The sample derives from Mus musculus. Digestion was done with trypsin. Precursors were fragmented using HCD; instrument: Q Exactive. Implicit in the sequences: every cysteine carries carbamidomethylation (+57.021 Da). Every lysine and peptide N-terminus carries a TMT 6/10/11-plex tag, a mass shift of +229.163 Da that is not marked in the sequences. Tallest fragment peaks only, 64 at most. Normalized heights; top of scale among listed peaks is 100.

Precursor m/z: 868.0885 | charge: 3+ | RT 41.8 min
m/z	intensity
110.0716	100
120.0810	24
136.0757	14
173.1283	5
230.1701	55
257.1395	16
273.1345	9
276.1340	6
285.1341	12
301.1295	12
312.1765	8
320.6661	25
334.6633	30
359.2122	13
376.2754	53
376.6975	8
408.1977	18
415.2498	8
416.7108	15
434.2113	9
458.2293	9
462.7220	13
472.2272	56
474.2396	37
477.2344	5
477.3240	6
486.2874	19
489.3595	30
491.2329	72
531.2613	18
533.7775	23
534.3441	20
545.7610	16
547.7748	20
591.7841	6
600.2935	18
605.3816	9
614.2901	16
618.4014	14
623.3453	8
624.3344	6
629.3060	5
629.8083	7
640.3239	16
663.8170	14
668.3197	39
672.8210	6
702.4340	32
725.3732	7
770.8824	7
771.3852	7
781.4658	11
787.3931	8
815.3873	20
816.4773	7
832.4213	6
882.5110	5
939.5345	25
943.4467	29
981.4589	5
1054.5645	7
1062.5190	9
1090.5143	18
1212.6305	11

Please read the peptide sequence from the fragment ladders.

A precursor at m/z 868.0885 with charge 3+ means a neutral mass of 2601.244 Da.

Reading from the C-terminal end, the y series starts at water plus a proton (19.018):
y1 376.2754: +357.2576 = K(+229.16)
y2 489.3595: +113.0841 = L/I
y3 618.4014: +129.0419 = E
y4 781.4658: +163.0644 = Y
y5 882.5110: +101.0452 = T
y6 939.5345: +57.0235 = G
y7 1054.5645: +115.0300 = D
y9 1212.6305: +158.0660 = a gap that could be A + S, or G + T
MH+ - last y ion: 1389.62 = an open gap

Stepping through the b ions from the N-terminus, beginning from a proton (1.007):
b1 359.2122: +358.2049 = E with the terminal +229.16
b2 474.2396: +115.0274 = possibly D
b3 531.2613: +57.0217 = G
b4 668.3197: +137.0584 = H
b5 815.3873: +147.0676 = F
b6 943.4467: +128.0594 = Q
b7 1090.5143: +147.0676 = F

From b 1090.5143, y 1212.6305 and the neutral mass: 300.11 = a gap that could be H + Y, or N + W

Putting the steps together: E{115.0274}GHFQF{300.11}{158.0660}DGTYELK. This is not a full sequence. Mass does not tell L from I, so L stands for either.

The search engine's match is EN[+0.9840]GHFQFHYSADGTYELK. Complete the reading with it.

Gap 115.0274 -> N[+0.9840] (115.027)
Gap 300.11 -> HY (300.122)
Gap 158.0660 -> SA (158.069)
The whole peptide comes to 2601.254 Da, against 2601.244 measured.

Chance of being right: 0.99
Assignments:
mz,ion
110.0716,imm(H)
472.2272,b(6)++
230.1701,tag ion
376.2754,y(1)
668.3197,b(4)
474.2396,b(2)
334.6633,b(4)++
489.3595,y(2)
943.4467,b(6)
939.5345,y(6)
120.0810,imm(F)
815.3873,b(5)
531.2613,b(3)
408.1977,b(5)++
1090.5143,b(7)
640.3239,a(4)
545.7610,b(7)++
614.2901,b(8)++
257.1395,internal-HF-CO
618.4014,y(3)
136.0757,imm(Y)
359.2122,b(1)
285.1341,internal-HF
301.1295,internal-HY
781.4658,y(4)
1212.6305,y(9)
273.1345,internal-HY-CO
1062.5190,a(7)
787.3931,a(5)
1054.5645,y(7)
276.1340,internal-FQ
882.5110,y(5)